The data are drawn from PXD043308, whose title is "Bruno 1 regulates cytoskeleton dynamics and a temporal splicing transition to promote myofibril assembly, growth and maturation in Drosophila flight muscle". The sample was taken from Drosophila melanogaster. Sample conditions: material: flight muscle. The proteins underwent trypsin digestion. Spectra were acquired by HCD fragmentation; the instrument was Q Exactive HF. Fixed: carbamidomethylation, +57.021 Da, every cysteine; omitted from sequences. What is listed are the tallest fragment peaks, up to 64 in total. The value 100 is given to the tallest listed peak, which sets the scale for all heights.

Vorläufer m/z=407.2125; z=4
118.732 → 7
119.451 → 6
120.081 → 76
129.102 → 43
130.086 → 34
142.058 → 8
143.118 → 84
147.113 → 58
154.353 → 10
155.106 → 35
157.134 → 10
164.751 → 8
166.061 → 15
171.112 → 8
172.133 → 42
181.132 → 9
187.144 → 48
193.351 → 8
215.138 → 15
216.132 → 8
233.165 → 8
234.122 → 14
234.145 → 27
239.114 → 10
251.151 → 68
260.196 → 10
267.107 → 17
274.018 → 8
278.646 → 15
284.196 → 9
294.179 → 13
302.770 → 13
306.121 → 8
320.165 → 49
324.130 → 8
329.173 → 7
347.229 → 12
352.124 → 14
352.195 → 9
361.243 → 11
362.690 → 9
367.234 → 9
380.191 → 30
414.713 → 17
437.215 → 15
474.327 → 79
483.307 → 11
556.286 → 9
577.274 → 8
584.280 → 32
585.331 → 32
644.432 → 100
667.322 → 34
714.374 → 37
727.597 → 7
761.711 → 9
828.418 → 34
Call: IHEGFTLNETHLSK
Reliability: 0.99
Next best: none
Formula: C72H112N20O23
Precursor error: -0.0 ppm
Matched intensity: 44%
Source protein: Small ribosomal subunit protein mS39 (Ptcd3, A1Z9A8)
Residues: 627-640
Precursor neutral mass: 1624.821 Da
Order taken from the database: I1-H2, T6-L7, T10-H11
What each peak is: [(120.081, "imm(F)"), (129.102, "y1-H2O"), (130.086, "y1-NH3"), (147.113, "y1"), (216.132, "y2-H2O"), (234.145, "y2"), (251.151, "b2"), (306.121, "int. HEG-H2O"), (324.130, "int. HEG"), (347.229, "y3"), (352.195, "a3"), (380.191, "b3"), (414.713, "y7²⁺"), (437.215, "b4"), (556.286, "a5"), (584.280, "b5"), (585.331, "y5"), (667.322, "b6-H2O"), (714.374, "y6"), (828.418, "y7")]